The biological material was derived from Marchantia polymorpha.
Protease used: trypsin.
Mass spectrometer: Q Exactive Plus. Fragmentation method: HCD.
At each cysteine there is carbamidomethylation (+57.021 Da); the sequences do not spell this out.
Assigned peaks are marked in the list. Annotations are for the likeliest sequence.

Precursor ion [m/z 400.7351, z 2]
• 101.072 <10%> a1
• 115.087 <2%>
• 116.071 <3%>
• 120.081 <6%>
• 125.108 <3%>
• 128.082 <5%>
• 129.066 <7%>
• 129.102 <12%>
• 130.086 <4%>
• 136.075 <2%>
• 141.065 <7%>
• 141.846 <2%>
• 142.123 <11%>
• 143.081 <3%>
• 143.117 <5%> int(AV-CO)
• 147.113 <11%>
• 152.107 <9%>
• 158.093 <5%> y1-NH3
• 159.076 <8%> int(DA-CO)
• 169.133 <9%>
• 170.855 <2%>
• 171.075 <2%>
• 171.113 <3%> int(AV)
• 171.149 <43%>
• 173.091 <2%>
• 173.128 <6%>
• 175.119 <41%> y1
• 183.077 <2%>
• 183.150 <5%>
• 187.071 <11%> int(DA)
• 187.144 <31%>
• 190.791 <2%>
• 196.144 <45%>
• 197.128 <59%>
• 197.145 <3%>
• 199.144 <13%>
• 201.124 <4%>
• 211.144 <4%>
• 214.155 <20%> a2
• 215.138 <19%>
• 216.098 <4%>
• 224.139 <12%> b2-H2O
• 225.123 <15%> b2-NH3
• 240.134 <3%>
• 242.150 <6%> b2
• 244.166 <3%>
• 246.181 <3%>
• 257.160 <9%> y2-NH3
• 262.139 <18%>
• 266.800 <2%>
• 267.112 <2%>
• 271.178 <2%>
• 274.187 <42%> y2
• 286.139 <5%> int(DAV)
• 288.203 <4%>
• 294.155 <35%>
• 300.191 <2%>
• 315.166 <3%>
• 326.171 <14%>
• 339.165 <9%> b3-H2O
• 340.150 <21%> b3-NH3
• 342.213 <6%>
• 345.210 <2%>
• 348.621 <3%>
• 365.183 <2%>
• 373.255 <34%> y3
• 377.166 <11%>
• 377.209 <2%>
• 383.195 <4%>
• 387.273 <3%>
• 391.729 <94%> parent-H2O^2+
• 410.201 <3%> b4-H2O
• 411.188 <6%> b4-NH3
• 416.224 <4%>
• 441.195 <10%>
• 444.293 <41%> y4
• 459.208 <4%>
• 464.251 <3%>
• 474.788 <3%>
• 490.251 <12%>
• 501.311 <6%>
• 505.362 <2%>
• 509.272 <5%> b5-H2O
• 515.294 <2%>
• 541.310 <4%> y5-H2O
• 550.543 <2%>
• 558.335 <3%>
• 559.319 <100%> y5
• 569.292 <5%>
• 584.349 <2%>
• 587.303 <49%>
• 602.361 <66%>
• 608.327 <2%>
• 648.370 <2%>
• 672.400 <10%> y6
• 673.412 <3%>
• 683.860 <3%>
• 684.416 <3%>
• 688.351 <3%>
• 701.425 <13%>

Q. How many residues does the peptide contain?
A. Its length is 7 residues.

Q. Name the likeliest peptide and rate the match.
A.
1. QLDAVVR, 99%
Apparently also in the isolation window: VVTNVIR/2 at m/z 400.75, with 199.144 is b2, 288.203 is y2, 300.191 is b3, 387.273 is y3, 501.311 is y4, 602.361 is y5, 701.425 is y6